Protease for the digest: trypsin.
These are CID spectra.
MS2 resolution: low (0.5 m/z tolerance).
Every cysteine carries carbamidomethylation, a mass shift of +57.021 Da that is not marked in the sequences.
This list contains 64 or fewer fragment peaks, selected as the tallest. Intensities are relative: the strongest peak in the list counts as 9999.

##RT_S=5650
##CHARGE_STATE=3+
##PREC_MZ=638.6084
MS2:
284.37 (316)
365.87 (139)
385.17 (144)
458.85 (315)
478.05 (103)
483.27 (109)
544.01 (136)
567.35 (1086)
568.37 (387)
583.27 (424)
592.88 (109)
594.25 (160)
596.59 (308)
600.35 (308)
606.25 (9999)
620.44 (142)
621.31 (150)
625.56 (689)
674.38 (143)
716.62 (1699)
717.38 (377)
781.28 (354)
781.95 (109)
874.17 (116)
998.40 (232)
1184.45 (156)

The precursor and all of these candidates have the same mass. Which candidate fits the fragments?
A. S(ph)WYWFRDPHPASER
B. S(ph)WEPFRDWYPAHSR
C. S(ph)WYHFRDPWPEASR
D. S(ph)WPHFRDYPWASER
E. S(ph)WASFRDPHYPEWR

Answer: B
In terms of matched b and y ions, the counts are 3 for A, 13 for B, 2 for C, 2 for D and 2 for E.

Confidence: 0.99
Peak annotations:
| m/z | ion |
|---|---|
| 567.35 | y5 |
| 284.37 | y5++ |
| 458.85 | y7++ |
| 716.62 | y11++ |
| 781.28 | y12++ |
| 583.27 | y13+++ |
| 998.40 | b7 |
| 1184.45 | b8 |
| 385.17 | b3-H3PO4 |
| 625.56 | b9-H3PO4++ |
| 606.25 | parent-H3PO4+++ |
| 568.37 | y5 isotope |